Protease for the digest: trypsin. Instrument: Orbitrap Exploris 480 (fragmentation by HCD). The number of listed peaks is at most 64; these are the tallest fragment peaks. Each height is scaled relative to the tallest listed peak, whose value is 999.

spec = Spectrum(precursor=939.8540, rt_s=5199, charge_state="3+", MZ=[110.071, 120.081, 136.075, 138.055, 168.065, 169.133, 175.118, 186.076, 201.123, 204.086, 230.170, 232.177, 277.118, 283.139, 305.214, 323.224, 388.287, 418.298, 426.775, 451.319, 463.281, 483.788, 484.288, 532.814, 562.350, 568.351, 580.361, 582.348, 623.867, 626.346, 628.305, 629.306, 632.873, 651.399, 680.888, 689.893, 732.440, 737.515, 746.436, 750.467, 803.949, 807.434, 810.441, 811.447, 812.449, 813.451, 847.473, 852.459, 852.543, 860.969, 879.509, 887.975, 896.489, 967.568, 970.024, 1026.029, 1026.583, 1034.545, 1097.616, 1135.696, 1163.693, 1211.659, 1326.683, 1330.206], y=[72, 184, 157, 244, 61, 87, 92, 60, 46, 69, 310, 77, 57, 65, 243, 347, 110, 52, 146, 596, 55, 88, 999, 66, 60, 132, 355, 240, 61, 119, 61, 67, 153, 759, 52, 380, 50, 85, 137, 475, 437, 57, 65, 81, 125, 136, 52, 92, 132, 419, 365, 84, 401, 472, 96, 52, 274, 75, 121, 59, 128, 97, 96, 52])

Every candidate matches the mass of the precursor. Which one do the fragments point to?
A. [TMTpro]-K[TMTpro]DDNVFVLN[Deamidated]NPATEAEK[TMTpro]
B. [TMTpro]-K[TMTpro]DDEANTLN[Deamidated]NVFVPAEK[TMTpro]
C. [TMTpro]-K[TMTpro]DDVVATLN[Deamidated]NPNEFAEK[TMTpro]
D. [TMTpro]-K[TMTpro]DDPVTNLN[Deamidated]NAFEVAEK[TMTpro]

D
How many b and y ions match? 8 for A, 8 for B, 8 for C and 25 for D.

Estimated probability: 99%
Ion assignments: 484.29 b3^2+ | 651.40 y3 | 451.32 y1 | 750.47 y4 | 967.57 b3 | 803.95 b9^2+ | 860.97 b10^2+ | 896.49 b11^2+ | 689.89 b7^2+ | 879.51 y5 | 580.36 y2 | 1026.58 y6 | 305.21 tag ion | 582.35 b5^2+ | 120.08 imm F | 632.87 b6^2+ | 426.78 b2^2+ | 746.44 b8^2+ | 852.54 b2 | 1163.69 b5 | 1097.62 y7 | 1211.66 y8 | 970.02 b12^2+ | 1326.68 y9 | 852.46 b10-17^2+ | 737.52 b1 | 887.98 b11-17^2+ | 1034.55 b13^2+ | 532.81 b4^2+ | 623.87 b6-18^2+ | 562.35 y2-18 | 1135.70 a5 | 277.12 internal FE | 1026.03 b13-17^2+ | 680.89 b7-18^2+ | 201.12 internal VT